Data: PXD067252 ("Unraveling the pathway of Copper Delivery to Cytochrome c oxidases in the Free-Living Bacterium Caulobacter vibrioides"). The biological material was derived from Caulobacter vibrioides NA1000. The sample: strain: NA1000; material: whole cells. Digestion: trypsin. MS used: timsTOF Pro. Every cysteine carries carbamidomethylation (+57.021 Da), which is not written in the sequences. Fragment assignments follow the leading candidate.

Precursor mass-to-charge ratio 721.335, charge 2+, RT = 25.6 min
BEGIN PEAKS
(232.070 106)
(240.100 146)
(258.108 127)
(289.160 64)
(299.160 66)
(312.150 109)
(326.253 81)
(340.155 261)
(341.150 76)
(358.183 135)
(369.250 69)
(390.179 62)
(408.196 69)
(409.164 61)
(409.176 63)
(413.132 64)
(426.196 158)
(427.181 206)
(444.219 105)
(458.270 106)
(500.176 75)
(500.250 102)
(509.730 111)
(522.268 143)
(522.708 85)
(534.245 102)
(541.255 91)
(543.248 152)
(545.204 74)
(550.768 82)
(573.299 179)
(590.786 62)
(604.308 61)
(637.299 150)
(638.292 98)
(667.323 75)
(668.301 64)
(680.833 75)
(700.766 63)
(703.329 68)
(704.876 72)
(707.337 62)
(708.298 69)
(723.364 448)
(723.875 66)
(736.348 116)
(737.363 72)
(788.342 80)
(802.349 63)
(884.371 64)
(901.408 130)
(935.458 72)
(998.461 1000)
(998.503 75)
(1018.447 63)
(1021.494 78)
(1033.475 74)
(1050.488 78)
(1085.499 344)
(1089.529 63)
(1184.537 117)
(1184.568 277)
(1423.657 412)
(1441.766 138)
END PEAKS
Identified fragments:
- y8, 998.461
- y9, 1085.499
- y10, 1184.568
- b3-NH3, 340.155
- b4-NH3, 427.181
- y5-CH4SO, 573.299
- b4-H2O, 426.196
- y9++, 543.248
- y5, 637.299
- b2-H2O, 240.100
- y4, 522.268
- y7, 901.408
- b2, 258.108
- y4-CH4SO, 458.270
- y9-H2O++, 534.245
- b5, 541.255
- b7-NH3, 788.342
- y9-CH4SO, 1021.494
- y7-NH3, 884.371
Peptide call: QEVSPTYDSLM(+15.99)R (99%)
Mods: oxidation on M11
Share of listed intensity explained: 47%
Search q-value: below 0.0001
Protein's organism: Caulobacter vibrioides
Order not shown by the fragments: Q1-E2, T6-Y7, S9-R12